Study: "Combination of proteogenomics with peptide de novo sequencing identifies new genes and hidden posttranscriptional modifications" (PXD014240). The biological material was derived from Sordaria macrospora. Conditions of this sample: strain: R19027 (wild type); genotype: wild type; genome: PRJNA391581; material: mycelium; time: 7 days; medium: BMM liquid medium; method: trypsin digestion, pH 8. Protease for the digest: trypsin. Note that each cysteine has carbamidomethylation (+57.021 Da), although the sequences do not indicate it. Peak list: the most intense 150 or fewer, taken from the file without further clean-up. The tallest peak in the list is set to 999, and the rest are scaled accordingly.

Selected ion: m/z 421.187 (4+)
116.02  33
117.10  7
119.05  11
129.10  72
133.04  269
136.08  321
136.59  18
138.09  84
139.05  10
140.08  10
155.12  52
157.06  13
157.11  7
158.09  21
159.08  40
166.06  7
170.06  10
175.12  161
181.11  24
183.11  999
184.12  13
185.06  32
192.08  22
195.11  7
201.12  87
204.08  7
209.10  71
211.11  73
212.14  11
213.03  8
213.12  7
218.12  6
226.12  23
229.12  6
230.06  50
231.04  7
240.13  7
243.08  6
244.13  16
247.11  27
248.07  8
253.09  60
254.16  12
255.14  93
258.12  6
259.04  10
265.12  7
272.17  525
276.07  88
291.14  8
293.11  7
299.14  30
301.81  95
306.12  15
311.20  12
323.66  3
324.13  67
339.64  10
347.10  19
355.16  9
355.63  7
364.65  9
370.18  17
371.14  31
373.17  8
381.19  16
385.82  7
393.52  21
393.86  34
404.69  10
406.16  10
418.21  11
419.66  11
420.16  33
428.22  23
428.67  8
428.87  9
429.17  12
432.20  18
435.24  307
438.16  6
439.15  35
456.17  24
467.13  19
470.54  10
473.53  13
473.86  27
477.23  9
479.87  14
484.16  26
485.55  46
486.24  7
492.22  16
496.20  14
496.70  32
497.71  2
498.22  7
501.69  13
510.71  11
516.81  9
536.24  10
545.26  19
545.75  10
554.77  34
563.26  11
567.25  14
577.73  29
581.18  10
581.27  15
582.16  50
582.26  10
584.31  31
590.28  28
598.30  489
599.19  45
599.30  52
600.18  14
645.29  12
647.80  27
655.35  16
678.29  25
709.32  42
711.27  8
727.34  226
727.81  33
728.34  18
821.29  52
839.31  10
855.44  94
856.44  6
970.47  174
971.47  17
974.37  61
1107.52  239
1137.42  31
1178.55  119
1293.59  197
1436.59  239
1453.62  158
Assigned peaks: y(1)+ +R = 175.12, y(2)+ +P = 272.17, y(2)++ = 136.59, y(3)+ +Y = 435.24, y(3)++ = 218.12, y(4)+ +Y = 598.30, y(5)+ +E = 727.34, y(6)+ +K = 855.44, y(6)++ = 428.22, y(7)+ +D = 970.47, y(8)+ +H = 1107.52, y(9)+ +A = 1178.55, y(9)+++ = 393.52, y(10)+ +D = 1293.59, y(11)+ +C = 1453.62, b(2)+ +EV = 229.12, y(1)-H2O+ = 157.11, y(1)-NH3+ = 158.09, y(2)-H2O+ = 254.16, y(2)-NH3+ = 255.14, y(3)-NH3+ = 418.21, y(4)-NH3+ = 581.27, y(4)-NH3++ = 291.14, y(8)-H2O++ = 545.26, y(8)-NH3++ = 545.75, y(11)-NH3+ = 1436.59, b(2)-H2O+ = 211.11, b(3)-H2O+ = 371.14, a(2)+ = 201.12, AH-CO internal = 181.11, AH internal = 209.10, DK internal = 244.13, CD-CO internal = 248.07, HD internal = 253.09, EY-CO internal = 265.12, CD internal = 276.07, EY internal = 293.11, DAH internal = 324.13, CDA internal = 347.10, DKE internal = 373.17, HDK internal = 381.19, CDAH internal = 484.16, DKEY internal = 536.24, immonium C(cam) = 133.04, immonium Y = 136.08, y(4)+ isotope = 599.30, y(5)+ isotope = 728.34, y(6)+ isotope = 856.44, y(7)+ isotope = 971.47
Candidates, best first:
1) EVCDAHDKEYYPR (0.99)
PTMs: only the fixed ones | Calculated mass: 1680.7202 Da | Share of listed intensity explained: 61% | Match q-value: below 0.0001 | Source protein: coproporphyrinogen oxidase (SMACR_02306, A0A8S8ZYG4) | Location: 256-268 | Protein's organism: Sordaria macrospora | Neutral mass: 1680.719 Da | Residues the ladder does not order: E1-V2